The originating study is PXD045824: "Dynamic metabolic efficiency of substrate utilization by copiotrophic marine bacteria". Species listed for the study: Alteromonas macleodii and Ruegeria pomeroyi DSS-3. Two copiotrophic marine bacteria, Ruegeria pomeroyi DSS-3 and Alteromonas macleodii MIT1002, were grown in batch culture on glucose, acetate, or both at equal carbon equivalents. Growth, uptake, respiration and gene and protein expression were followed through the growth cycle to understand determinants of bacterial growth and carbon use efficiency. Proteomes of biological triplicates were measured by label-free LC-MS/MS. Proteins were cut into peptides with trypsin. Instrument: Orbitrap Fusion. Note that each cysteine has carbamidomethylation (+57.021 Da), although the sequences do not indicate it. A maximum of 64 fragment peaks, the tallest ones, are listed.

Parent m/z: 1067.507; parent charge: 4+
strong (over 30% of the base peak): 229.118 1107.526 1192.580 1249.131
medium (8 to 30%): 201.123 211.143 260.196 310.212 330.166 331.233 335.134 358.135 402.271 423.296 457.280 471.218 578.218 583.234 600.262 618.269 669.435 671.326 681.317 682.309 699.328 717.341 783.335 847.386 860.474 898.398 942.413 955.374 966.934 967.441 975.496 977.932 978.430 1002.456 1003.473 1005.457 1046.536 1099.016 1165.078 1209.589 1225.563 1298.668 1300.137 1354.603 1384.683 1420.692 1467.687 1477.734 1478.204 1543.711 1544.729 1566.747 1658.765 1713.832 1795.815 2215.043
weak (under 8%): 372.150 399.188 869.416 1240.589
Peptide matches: {"VETSNSVFTEGYNAGDVIGIPIAHHDGNYYADDETLAALK": "99%"}
Monoisotopic mass: 4266.0029 Da
Intensity explained: 64%
Bond coverage: 21 of 39
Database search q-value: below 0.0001
Organism: Ruegeria pomeroyi
Neutral mass: 4265.999 Da
Peak labels: 1107.526 y20^2+ | 1192.580 y22^2+ | 229.118 b2 | 1249.131 y23^2+ | 201.123 a2 | 1384.683 y26^2+ | 402.271 y4 | 331.233 y3 | 1046.536 y10 | 699.328 b7-18 | 618.269 b6 | 860.474 y8 | 717.341 b7 | 1795.815 y16 | 358.135 internal NAGD | 600.262 b6-18 | 967.441 y17^2+ iso1 | 330.166 b3 | 1002.456 y18^2+ | 1543.711 y14 | 211.143 internal IP | 1209.589 y11 | 1658.765 y15 | 1298.668 y24^2+ | 847.386 b8-17 | 975.496 y9 | 1099.016 y20-17^2+ | 260.196 y2 | 898.398 y16^2+ | 966.934 y17^2+ | 335.134 internal GYN | 671.326 internal PIAHHD | 1240.589 y23-17^2+ | 399.188 b4-18